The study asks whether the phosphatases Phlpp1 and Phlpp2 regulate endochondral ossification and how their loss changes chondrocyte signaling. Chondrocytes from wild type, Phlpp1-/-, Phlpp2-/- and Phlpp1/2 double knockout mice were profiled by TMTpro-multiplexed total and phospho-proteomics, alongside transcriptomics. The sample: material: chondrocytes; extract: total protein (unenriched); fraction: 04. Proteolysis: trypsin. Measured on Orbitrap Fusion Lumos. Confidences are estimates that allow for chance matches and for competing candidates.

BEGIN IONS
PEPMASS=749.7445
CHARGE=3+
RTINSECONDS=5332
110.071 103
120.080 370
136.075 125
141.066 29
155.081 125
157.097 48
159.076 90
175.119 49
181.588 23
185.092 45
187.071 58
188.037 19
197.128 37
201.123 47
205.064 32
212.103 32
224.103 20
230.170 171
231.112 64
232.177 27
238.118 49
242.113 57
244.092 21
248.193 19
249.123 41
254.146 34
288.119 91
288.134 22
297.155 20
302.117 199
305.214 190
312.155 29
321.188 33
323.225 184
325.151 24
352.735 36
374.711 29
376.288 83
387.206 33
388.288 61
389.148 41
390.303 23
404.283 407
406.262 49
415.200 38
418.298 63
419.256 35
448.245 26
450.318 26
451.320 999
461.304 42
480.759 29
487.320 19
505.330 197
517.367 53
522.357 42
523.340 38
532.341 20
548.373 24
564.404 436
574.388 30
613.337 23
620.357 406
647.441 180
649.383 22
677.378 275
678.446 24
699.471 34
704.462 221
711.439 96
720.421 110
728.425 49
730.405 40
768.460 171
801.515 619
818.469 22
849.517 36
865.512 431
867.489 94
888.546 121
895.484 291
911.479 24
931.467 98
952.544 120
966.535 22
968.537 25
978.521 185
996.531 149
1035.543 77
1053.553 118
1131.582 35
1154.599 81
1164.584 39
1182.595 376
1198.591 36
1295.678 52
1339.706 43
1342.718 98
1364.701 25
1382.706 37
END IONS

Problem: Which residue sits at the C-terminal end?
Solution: Lysine, symbol K.

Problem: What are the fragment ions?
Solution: 451.320 -> y1 +K[+304.2071], 564.404 -> y2 +I, 711.439 -> y3 +M[+15.9949], 768.460 -> y4 +G, 865.512 -> y5 +P, 952.544 -> y6 +S, 404.283 -> b1 +[+304.2071]-V, 505.330 -> b2 +T, 620.357 -> b3 +N[+0.9840], 677.378 -> b4 +G, 895.484 -> b6 +AF, 996.531 -> b7 +T, 1053.553 -> b8 +G, 1182.595 -> b9 +E, 1295.678 -> b10 +I, 1382.706 -> b11 +S, 647.441 -> y3-CH4SO, 704.462 -> y4-CH4SO, 801.515 -> y5-CH4SO, 888.546 -> y6-CH4SO, 487.320 -> b2-H2O, 730.405 -> b5-H2O, 978.521 -> b7-H2O, 1035.543 -> b8-H2O, 1164.584 -> b9-H2O, 1364.701 -> b11-H2O, 376.288 -> a1, 649.383 -> a4, 867.489 -> a6, 968.537 -> a7, 1154.599 -> a9, 141.066 -> int TG-H2O, 155.081 -> int PG, 157.097 -> int SP-CO, 159.076 -> int TG, 185.092 -> int SP, 187.071 -> int GE, 201.123 -> int IS, 205.064 -> int GM[+15.9949], 224.103 -> int SPG-H2O, 231.112 -> int FT-H2O, 242.113 -> int SPG, 244.092 -> int N[+0.9840]GA, 249.123 -> int FT, 288.119 -> int TGE, 302.117 -> int PGM[+15.9949], 389.148 -> int SPGM[+15.9949], 415.200 -> int PGM[+15.9949]I, 120.080 -> imm F, 305.214 -> tag ion

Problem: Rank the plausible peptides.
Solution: [+304.2071]-VTN[+0.9840]GAFTGEISPGM[+15.9949]IK[+304.2071]
Est. probability: 98%

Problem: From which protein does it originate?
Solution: Triosephosphate isomerase (Tpi1, P17751), residues 70 to 85.